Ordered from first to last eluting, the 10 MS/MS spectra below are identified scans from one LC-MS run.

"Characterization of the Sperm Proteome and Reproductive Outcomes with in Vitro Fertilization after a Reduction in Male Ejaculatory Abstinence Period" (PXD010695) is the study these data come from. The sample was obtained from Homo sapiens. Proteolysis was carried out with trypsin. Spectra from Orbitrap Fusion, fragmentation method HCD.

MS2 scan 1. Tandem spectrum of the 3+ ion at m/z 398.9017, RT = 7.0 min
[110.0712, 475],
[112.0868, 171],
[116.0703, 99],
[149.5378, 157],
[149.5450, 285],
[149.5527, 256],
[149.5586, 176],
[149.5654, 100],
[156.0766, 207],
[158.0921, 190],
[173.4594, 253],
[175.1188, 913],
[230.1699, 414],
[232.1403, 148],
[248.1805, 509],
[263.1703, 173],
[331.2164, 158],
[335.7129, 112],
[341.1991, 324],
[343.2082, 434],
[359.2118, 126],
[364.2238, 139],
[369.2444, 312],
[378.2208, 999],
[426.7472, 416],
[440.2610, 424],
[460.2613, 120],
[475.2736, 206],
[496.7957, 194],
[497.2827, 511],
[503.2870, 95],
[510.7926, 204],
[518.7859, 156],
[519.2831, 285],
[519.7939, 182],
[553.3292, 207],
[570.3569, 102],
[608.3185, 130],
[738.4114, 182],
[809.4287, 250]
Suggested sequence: [TMT6plex]-RPSQGPPAR
Certainty: 0.99
Other contenders: none
Modifications: a TMT 6/10/11-plex tag on the N-terminus
Elemental formula: C48[13C]4H88N17[15N]O14
Protein: 182 kDa tankyrase-1-binding protein (TNKS1BP1, Q9C0C2)
Precursor neutral mass: 1193.683 Da
Peaks accounted for:
112.0868 R-NH3 immonium
158.0921 y1-NH3
175.1188 y1
230.1699 whole tag
341.1991 b4-NH3++
343.2082 y3
378.2208 b5++
426.7472 b6++
440.2610 y4
475.2736 b7++
497.2827 y5
510.7926 b8++
553.3292 b3-NH3
570.3569 b3
608.3185 y6-NH3
738.4114 b5-NH3
809.4287 y8

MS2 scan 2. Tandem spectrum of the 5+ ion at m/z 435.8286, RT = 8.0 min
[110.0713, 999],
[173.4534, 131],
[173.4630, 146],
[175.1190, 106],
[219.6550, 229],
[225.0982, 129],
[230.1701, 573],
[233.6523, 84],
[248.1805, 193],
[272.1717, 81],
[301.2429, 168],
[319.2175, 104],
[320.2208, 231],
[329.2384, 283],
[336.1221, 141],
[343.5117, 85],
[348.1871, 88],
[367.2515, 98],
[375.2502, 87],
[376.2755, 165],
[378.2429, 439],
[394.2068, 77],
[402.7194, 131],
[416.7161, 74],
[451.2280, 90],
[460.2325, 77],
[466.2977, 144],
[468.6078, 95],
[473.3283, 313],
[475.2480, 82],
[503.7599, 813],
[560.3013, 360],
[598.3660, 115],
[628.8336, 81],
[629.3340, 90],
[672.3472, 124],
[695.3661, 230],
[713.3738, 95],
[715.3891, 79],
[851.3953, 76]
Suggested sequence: [TMT6plex]-VHNDHSHLGC[Carbamidomethyl]C[Carbamidomethyl]RPK[TMT6plex]
Certainty: 0.99
Other contenders: none
Modifications: a TMT 6/10/11-plex tag on the N-terminus, carbamidomethylation on C10, carbamidomethylation on C11 and a TMT 6/10/11-plex tag on K14
Elemental formula: C85[13C]8H149N29[15N]2O25S2
Protein: Spermatogenesis-associated protein 6 (SPATA6, Q9NWH7)
Precursor neutral mass: 2174.107 Da
Peaks accounted for:
110.0713 H immonium
225.0982 internal HS
230.1701 whole tag
233.6523 b2++
301.2429 a1
329.2384 b1
348.1871 b4++
376.2755 y1
416.7161 b5++
451.2280 b6-H2O++
460.2325 b6++
466.2977 b2
473.3283 y2
475.2480 y5++
503.7599 y6++
560.3013 y7++
628.8336 y8++
629.3340 y8++ isotope
672.3472 y9++
695.3661 b4

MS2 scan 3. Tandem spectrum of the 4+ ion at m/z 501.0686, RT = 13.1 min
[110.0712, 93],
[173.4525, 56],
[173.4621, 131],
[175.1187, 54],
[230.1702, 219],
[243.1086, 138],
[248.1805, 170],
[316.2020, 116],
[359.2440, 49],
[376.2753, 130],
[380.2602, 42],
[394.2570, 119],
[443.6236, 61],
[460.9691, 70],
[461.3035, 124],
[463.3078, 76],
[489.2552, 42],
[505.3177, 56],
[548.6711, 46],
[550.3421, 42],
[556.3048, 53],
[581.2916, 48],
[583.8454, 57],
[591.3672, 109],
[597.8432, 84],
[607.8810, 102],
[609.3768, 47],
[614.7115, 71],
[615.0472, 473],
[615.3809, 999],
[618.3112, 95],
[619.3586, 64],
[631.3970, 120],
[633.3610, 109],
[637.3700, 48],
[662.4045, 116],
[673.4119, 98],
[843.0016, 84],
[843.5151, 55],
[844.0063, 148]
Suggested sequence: [TMT6plex]-AK[TMT6plex]EPSK[TMT6plex]PAEK[TMT6plex]
Certainty: 0.90
Other contenders: none
Modifications: a TMT 6/10/11-plex tag on the N-terminus, a TMT 6/10/11-plex tag on K2, a TMT 6/10/11-plex tag on K6 and a TMT 6/10/11-plex tag on K10
Elemental formula: C79[13C]16H161N17[15N]4O24
Protein: Neurofilament heavy polypeptide (NEFH, P12036)
Precursor neutral mass: 2000.245 Da
Peaks accounted for:
230.1702 whole tag
359.2440 y1-NH3
376.2753 y1
394.2570 b3++
443.6236 b6+++
505.3177 y2
550.3421 y6-H2O++
607.8810 y7++
673.4119 y4

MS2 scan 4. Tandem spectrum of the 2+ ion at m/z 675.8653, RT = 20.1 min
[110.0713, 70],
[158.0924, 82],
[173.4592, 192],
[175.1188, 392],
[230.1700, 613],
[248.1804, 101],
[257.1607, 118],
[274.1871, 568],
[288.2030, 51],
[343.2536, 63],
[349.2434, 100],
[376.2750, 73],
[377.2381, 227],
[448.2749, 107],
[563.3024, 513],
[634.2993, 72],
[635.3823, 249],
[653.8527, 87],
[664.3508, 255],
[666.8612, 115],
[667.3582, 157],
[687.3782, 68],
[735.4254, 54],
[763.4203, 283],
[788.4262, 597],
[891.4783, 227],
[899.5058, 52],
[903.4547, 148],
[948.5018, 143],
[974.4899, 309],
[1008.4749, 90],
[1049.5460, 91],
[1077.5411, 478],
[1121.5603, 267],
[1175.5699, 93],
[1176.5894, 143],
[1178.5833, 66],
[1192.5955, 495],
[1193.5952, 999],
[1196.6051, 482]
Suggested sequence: [TMT6plex]-FADTVQGEVR
Certainty: 0.99
Other contenders: none
Modifications: a TMT 6/10/11-plex tag on the N-terminus
Elemental formula: C56[13C]4H96N15[15N]O19
Protein: Ketimine reductase mu-crystallin (CRYM, Q14894)
Precursor neutral mass: 1349.716 Da
Peaks accounted for:
158.0924 y1-NH3
175.1188 y1
230.1700 whole tag
257.1607 y2-NH3
274.1871 y2
349.2434 a1
377.2381 b1
448.2749 b2
563.3024 b3
664.3508 b4
666.8612 precursor-H2O++
667.3582 precursor-H2O++ isotope
687.3782 y6
735.4254 a5
763.4203 b5
788.4262 y7
891.4783 b6
903.4547 y8
948.5018 b7
974.4899 y9
1049.5460 a8
1077.5411 b8

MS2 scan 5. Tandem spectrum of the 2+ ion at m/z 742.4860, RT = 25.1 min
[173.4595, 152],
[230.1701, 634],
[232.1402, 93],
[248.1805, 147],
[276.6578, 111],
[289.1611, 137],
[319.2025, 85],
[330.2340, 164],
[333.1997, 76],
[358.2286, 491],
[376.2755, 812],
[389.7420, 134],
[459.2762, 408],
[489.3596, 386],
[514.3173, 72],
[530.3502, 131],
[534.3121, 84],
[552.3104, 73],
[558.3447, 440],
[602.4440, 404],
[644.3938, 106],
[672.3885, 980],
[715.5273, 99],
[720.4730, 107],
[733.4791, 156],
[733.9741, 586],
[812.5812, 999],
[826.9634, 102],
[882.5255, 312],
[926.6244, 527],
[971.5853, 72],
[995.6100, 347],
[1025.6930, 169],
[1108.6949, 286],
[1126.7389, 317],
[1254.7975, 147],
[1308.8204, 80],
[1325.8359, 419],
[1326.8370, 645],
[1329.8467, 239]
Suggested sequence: [TMT6plex]-QTVNPILIK[TMT6plex]
Certainty: 0.99
Other contenders: none
Modifications: a TMT 6/10/11-plex tag on the N-terminus and a TMT 6/10/11-plex tag on K9
Elemental formula: C63[13C]8H124N14[15N]2O17
Protein: Sulfate transporter (SLC26A2, P50443)
Precursor neutral mass: 1482.957 Da
Peaks accounted for:
230.1701 whole tag
330.2340 a1
358.2286 b1
376.2755 y1
459.2762 b2
489.3596 y2
530.3502 a3
558.3447 b3
602.4440 y3
644.3938 a4
672.3885 b4
715.5273 y4
733.4791 precursor-H2O++
733.9741 precursor-NH3++
812.5812 y5
882.5255 b6
926.6244 y6
995.6100 b7
1025.6930 y7
1108.6949 b8
1126.7389 y8

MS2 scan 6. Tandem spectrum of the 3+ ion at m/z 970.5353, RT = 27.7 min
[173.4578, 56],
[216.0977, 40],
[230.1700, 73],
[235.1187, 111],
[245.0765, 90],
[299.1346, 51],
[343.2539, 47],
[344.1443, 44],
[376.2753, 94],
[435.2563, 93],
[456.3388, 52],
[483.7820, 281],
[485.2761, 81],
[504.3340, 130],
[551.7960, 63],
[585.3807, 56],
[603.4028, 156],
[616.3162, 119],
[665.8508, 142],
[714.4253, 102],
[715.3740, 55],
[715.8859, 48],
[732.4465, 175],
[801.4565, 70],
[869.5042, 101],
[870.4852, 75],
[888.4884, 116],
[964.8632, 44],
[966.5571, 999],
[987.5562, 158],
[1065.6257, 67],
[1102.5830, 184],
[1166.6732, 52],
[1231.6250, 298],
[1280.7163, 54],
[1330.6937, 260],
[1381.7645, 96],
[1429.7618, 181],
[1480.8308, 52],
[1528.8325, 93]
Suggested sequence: [TMT6plex]-LIEESSVDEVVVTNTVPHEVQK[TMT6plex]
Certainty: 0.99
Other contenders: none
Modifications: a TMT 6/10/11-plex tag on the N-terminus and a TMT 6/10/11-plex tag on K22
Elemental formula: C122[13C]8H215N29[15N]2O43
Protein: Phosphoribosyl pyrophosphate synthase-associated protein 1 (PRPSAP1, Q14558)
Precursor neutral mass: 2908.584 Da
Peaks accounted for:
216.0977 internal TN
230.1700 whole tag
235.1187 internal PH
245.0765 internal DE
343.2539 b1
344.1443 internal VDE
376.2753 y1
435.2563 y5++
456.3388 b2
483.7820 y6++
504.3340 y2
585.3807 b3
603.4028 y3
714.4253 b4
732.4465 y4
801.4565 b5
869.5042 y5
870.4852 b6-H2O
888.4884 b6
964.8632 precursor-NH3+++
966.5571 y6
987.5562 b7
1065.6257 y7
1102.5830 b8
1166.6732 y8
1231.6250 b9
1280.7163 y9
1330.6937 b10
1381.7645 y10
1429.7618 b11
1480.8308 y11
1528.8325 b12

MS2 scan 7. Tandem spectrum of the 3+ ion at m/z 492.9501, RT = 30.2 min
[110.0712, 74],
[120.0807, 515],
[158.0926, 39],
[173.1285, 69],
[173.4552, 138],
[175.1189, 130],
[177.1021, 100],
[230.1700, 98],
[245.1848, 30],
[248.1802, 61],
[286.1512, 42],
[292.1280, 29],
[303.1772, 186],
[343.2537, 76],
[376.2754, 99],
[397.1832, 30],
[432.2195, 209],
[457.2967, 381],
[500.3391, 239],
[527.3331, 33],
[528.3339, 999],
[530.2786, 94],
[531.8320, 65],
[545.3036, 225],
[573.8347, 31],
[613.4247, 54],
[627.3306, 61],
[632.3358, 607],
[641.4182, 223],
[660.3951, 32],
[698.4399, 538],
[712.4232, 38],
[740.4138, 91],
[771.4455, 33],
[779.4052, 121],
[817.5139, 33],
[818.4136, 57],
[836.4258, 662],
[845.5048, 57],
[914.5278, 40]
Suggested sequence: [TMT6plex]-LNALGFSLEQR
Certainty: 0.99
Other contenders: none
Modifications: a TMT 6/10/11-plex tag on the N-terminus
Elemental formula: C63[13C]4H110N17[15N]O19
Protein: Cytospin-A (SPECC1L, Q69YQ0)
Precursor neutral mass: 1475.828 Da
Peaks accounted for:
120.0807 F immonium
158.0926 y1-NH3
175.1189 y1
230.1700 whole tag
286.1512 y2-NH3
292.1280 internal GFS
303.1772 y2
343.2537 b1
432.2195 y3
457.2967 b2
500.3391 a3
528.3339 b3
545.3036 y4
613.4247 a4
632.3358 y5
641.4182 b4
698.4399 b5
779.4052 y6
817.5139 a6
818.4136 y7-H2O
836.4258 y7
845.5048 b6
914.5278 b7-H2O

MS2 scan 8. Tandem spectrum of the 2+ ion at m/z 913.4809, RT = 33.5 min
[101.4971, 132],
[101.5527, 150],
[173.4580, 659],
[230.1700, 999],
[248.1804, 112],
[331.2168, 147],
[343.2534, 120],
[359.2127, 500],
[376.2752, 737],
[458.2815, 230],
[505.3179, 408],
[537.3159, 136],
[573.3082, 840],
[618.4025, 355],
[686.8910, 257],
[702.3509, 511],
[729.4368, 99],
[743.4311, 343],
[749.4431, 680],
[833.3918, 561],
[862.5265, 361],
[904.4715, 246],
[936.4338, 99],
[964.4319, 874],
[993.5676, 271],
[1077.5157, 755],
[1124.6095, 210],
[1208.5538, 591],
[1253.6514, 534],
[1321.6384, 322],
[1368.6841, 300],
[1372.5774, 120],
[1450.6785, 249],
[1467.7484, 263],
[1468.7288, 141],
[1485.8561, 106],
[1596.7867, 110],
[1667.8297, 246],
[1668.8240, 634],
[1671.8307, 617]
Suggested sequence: [TMT6plex]-EVDEMMIMIEK[TMT6plex]
Certainty: 0.99
Other contenders: none
Modifications: a TMT 6/10/11-plex tag on the N-terminus and a TMT 6/10/11-plex tag on K11
Elemental formula: C73[13C]8H138N14[15N]2O24S3
Protein: Dynein axonemal heavy chain 7 (DNAH7, Q8WXX0)
Precursor neutral mass: 1824.947 Da
Peaks accounted for:
230.1700 whole tag
331.2168 a1
359.2127 b1
376.2752 y1
458.2815 b2
505.3179 y2
573.3082 b3
618.4025 y3
702.3509 b4
749.4431 y4
833.3918 b5
862.5265 y5
904.4715 precursor-H2O++
936.4338 a6
964.4319 b6
993.5676 y6
1077.5157 b7
1124.6095 y7
1208.5538 b8
1253.6514 y8
1321.6384 b9
1368.6841 y9
1450.6785 b10
1467.7484 y10

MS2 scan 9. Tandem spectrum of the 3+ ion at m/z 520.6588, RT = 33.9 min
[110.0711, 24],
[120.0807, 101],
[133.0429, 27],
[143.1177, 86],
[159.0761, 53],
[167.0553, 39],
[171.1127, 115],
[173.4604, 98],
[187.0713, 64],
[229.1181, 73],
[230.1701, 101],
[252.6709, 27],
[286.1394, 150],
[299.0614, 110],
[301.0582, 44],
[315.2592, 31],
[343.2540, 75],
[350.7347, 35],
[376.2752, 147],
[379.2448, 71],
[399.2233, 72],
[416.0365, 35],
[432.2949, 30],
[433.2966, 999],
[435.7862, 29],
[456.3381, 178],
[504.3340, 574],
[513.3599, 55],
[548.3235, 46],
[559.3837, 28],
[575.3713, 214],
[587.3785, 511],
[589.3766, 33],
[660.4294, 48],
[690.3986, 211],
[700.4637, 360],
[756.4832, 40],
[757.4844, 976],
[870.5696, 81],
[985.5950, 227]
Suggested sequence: [TMT6plex]-ILMLGLDAAGK[TMT6plex]
Certainty: 0.99
Other contenders: none
Modifications: a TMT 6/10/11-plex tag on the N-terminus and a TMT 6/10/11-plex tag on K11
Elemental formula: C65[13C]8H128N14[15N]2O18S
Protein: ADP-ribosylation factor 6 (ARF6, P62330)
Precursor neutral mass: 1558.955 Da
Peaks accounted for:
143.1177 internal LG-CO
159.0761 internal DA-CO
171.1127 internal LG
187.0713 internal DA
229.1181 internal LD
230.1701 whole tag
252.6709 y3++
286.1394 internal GLD
315.2592 a1
343.2540 b1
376.2752 y1
399.2233 internal LGLD
433.2966 y2
456.3381 b2
504.3340 y3
559.3837 a3
575.3713 y4
587.3785 b3
690.3986 y5
700.4637 b4
757.4844 b5
870.5696 b6
985.5950 b7

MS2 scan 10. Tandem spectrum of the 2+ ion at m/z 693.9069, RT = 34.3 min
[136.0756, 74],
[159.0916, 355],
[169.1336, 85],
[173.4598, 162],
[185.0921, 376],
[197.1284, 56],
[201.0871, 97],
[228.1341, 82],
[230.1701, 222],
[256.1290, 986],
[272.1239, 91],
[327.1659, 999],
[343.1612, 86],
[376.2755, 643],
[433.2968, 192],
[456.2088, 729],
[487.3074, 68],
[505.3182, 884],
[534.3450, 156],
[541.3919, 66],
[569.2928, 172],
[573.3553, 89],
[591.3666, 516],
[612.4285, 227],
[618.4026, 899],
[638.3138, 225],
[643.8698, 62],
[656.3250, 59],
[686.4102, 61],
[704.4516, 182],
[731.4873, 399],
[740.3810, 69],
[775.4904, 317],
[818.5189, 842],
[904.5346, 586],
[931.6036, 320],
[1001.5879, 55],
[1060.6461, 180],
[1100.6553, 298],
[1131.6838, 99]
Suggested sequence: [Acetyl]-AAAAELSLLEK[TMT6plex]
Certainty: 0.99
Other contenders: none
Modifications: acetylation on the N-terminus and a TMT 6/10/11-plex tag on K11
Elemental formula: C59[13C]4H108N13[15N]O20
Protein: Eukaryotic translation elongation factor 1 epsilon-1 (EEF1E1, O43324)
Precursor neutral mass: 1385.799 Da
Peaks accounted for:
185.0921 b2
201.0871 internal AE
228.1341 a3
230.1701 whole tag
256.1290 b3
272.1239 internal AAE
327.1659 b4
343.1612 internal AAAE
376.2755 y1
456.2088 b5
487.3074 y2-H2O
505.3182 y2
569.2928 b6
618.4026 y3
638.3138 b7-H2O
656.3250 b7
731.4873 y4
818.5189 y5
931.6036 y6
1060.6461 y7
1131.6838 y8